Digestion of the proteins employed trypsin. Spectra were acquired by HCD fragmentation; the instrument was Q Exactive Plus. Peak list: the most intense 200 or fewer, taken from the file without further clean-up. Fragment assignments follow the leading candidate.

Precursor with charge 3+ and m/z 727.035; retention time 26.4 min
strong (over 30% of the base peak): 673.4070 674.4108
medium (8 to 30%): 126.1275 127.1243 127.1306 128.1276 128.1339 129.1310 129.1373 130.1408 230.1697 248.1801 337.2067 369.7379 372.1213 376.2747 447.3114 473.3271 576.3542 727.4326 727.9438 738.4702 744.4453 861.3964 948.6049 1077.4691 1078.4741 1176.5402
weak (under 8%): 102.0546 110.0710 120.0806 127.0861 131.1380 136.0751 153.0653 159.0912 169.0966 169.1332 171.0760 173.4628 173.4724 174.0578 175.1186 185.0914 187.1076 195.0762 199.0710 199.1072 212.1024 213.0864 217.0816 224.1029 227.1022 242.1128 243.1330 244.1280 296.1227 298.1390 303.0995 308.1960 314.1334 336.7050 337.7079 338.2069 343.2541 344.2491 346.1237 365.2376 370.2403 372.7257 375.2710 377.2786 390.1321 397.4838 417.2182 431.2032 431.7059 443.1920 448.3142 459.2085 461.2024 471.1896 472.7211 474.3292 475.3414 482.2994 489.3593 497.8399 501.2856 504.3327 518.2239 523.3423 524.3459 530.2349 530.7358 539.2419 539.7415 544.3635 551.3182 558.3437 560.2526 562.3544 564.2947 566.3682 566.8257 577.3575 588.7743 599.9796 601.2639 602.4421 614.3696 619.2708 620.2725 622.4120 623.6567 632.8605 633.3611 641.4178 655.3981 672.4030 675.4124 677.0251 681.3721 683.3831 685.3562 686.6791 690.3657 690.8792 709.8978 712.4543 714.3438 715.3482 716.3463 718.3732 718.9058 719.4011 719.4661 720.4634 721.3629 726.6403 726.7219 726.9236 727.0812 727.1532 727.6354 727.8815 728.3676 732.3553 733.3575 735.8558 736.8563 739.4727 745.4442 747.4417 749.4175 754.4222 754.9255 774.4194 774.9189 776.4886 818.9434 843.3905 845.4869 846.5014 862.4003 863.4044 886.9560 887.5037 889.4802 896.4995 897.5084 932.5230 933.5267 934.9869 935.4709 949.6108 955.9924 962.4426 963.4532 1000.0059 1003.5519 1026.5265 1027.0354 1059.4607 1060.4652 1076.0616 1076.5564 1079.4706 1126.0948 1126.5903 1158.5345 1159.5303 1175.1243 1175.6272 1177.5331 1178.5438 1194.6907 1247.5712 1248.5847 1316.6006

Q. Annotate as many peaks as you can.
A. 376.2747 (y1), 447.3114 (y2), 576.3542 (y3), 673.4070 (y4), 337.2067 (y4++), 744.4453 (y5), 372.7257 (y5++), 845.4869 (y6), 932.5230 (y7), 1003.5519 (y8), 213.0864 (b2), 314.1334 (b3), 461.2024 (b4), 518.2239 (b5), 619.2708 (b6), 732.3553 (b7), 861.3964 (b8), 962.4426 (b9), 1077.4691 (b10), 1176.5402 (b11), 1247.5712 (b12), 558.3437 (y3-H2O), 655.3981 (y4-H2O), 195.0762 (b2-H2O), 296.1227 (b3-H2O), 443.1920 (b4-H2O), 601.2639 (b6-H2O), 714.3438 (b7-H2O), 843.3905 (b8-H2O), 1059.4607 (b10-H2O), 1158.5345 (b11-H2O), 1316.6006 (b13-H2O), 185.0914 (a2), 721.3629 (prec-NH3+++), 169.0966 (int(AP)), 199.0710 (int(TD-H2O)), 199.1072 (int(PT)), 217.0816 (int(TD)), 227.1022 (int(PE)), 243.1330 (int(LE)), 298.1390 (int(APE)), 346.1237 (int(ETD)), 459.2085 (int(LETD)), 102.0546 (imm E), 120.0806 (imm F), 230.1697 (intact tag), 126.1275 (reporter ion), 127.1243 (reporter ion), 127.1306 (reporter ion), 128.1276 (reporter ion), 128.1339 (reporter ion), 129.1310 (reporter ion), 129.1373 (reporter ion), 130.1408 (reporter ion), 131.1380 (reporter ion), 337.7079 (y4++ M+1), 338.2069 (y4++ M+2), 377.2786 (y1 M+1), 448.3142 (y2 M+1), 577.3575 (y3 M+1), 620.2725 (b6 M+1), 674.4108 (y4 M+1), 675.4124 (y4 M+2), 715.3482 (b7-H2O M+1), 733.3575 (b7 M+1), 745.4442 (y5 M+1), 862.4003 (b8 M+1), 863.4044 (b8 M+2), 933.5267 (y7 M+1), 963.4532 (b9 M+1), 1060.4652 (b10-H2O M+1), 1078.4741 (b10 M+1), 1079.4706 (b10 M+2), 1159.5303 (b11-H2O M+1), 1248.5847 (b12 M+1)

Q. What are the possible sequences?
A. {"DPTFGTLETDVASTAPEAK(+229.16)": 0.99}

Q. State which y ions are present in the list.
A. y1, y2, y3, y4, y5, y6, y7 and y8.

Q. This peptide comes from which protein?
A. Ribosomal protein L9 domain-containing protein (CTHT_0010280, G0S0J9, Chaetomium thermophilum), residues 113 to 131.

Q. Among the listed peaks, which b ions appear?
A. b2, b3, b4, b5, b6, b7, b8, b9, b10, b11 and b12.